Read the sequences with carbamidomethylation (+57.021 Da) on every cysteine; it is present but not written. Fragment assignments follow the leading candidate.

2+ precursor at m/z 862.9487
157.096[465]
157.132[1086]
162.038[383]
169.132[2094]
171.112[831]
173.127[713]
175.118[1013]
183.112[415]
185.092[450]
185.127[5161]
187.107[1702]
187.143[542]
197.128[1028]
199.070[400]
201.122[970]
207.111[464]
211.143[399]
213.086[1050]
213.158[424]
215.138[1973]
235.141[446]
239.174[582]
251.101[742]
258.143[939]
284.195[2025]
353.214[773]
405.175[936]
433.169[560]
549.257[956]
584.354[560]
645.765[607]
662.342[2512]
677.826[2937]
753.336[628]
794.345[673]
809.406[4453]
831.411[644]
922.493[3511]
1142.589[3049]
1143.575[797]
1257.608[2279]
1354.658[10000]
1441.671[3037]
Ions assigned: 175.118 -> y1; 549.257 -> y5; 662.342 -> y6; 809.406 -> y7; 922.493 -> y8; 1142.589 -> y10; 1257.608 -> y11; 1354.658 -> y12; 677.826 -> y12++; 1441.671 -> y13; 185.127 -> b2; 284.195 -> b3; 353.214 -> b4-H2O; 157.132 -> a2; 157.096 -> int(SP-CO); 171.112 -> int(AV); 185.092 -> int(SP); 187.107 -> int(VS); 187.143 -> int(IT-CO); 197.128 -> int(IT-H2O); 213.086 -> int(PD); 215.138 -> int(IT); 258.143 -> int(AVS); 433.169 -> int(PDGY)
Potential peptides:
1) LAVSPDGYLFITSGER: 99%
Modifications: none
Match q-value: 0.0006

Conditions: The sample was digested using trypsin. Measured on Q Exactive.